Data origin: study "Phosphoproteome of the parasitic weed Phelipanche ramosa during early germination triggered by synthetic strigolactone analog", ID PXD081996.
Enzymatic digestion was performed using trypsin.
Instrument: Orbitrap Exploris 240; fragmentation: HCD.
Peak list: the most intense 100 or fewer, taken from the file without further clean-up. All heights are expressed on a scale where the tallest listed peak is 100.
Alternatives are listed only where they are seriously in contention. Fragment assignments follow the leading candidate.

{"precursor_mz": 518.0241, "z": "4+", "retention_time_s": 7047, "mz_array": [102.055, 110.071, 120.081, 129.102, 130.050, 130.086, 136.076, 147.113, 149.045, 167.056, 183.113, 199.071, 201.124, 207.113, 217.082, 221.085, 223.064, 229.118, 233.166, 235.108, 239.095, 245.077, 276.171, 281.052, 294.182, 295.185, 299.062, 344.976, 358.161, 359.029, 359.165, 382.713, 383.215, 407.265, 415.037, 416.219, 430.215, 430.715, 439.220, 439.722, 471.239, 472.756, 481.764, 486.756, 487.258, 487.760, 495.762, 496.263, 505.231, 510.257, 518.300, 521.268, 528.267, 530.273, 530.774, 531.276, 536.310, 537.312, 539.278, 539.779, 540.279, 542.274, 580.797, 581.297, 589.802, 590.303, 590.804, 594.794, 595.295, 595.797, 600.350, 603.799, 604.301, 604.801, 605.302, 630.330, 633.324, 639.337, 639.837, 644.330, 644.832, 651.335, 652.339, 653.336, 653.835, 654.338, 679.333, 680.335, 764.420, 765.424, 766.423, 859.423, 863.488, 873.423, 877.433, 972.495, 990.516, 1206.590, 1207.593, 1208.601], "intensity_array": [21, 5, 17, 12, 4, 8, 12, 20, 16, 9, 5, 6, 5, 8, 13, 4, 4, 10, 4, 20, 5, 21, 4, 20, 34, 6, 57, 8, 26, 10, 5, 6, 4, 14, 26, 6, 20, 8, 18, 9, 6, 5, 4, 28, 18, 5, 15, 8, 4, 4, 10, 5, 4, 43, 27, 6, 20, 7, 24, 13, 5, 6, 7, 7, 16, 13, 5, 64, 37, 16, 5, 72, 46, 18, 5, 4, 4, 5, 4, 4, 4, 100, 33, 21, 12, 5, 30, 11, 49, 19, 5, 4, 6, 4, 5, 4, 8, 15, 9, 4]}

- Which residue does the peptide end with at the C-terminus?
  Lysine, K.

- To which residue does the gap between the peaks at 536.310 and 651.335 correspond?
  They sit 115.025 apart, and that matches aspartate (D) (residue mass 115.027).

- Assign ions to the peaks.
  147.113,y(1) +K
294.182,y(2) +F
407.265,y(3) +L
536.310,y(4) +E
651.335,y(5) +D
764.420,y(6) +I
382.713,y(6)(2+)
863.488,y(7) +V
235.108,b(2) +YA
471.239,b(4) +VH
542.274,b(5) +A
679.333,b(6) +H
877.433,b(8) +PT
439.220,b(8)(2+)
990.516,b(9) +L
495.762,b(9)(2+)
539.278,b(10)(2+) +S
1206.590,b(11) +E
603.799,b(11)(2+)
129.102,y(1)-H2O
130.086,y(1)-NH3
276.171,y(2)-H2O
518.300,y(4)-H2O
633.324,y(5)-H2O
859.423,b(8)-H2O
430.215,b(8)-H2O(2+)
486.756,b(9)-H2O(2+)
530.273,b(10)-H2O(2+)
594.794,b(11)-H2O(2+)
644.330,b(12)-H2O(2+)
207.113,a(2)
183.113,internal LS-H2O
199.071,internal SE-H2O
201.124,internal LS
217.082,internal SE
229.118,internal EV
245.077,internal DE
358.161,internal IDE
505.231,internal DELF
528.267,internal PTLSE
102.055,imm E
110.071,imm H
120.081,imm F
136.076,imm Y
295.185,y(2)+i
359.165,internal IDE+i
383.215,y(6)(2+)+i
430.715,b(8)-H2O(2+)+i
439.722,b(8)(2+)+i
487.258,b(9)-H2O(2+)+i
487.760,b(9)-H2O(2+)+2i
496.263,b(9)(2+)+i
530.774,b(10)-H2O(2+)+i
531.276,b(10)-H2O(2+)+2i
537.312,y(4)+i
539.779,b(10)(2+)+i
540.279,b(10)(2+)+2i
595.295,b(11)-H2O(2+)+i
595.797,b(11)-H2O(2+)+2i
604.301,b(11)(2+)+i
604.801,b(11)(2+)+2i
605.302,b(11)(2+)+3i
644.832,b(12)-H2O(2+)+i
652.339,y(5)+i
653.336,y(5)+2i
654.338,y(5)+3i
680.335,b(6)+i
765.424,y(6)+i
766.423,y(6)+2i
1207.593,b(11)+i
1208.601,b(11)+2i

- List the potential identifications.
    YAVHAHPTLSEVIDELFK	confident, 99%

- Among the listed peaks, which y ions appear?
  y1, y2, y3, y4, y5, y6 and y7.

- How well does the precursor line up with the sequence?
  Calculated m/z: 518.0230; error: +2.1 ppm.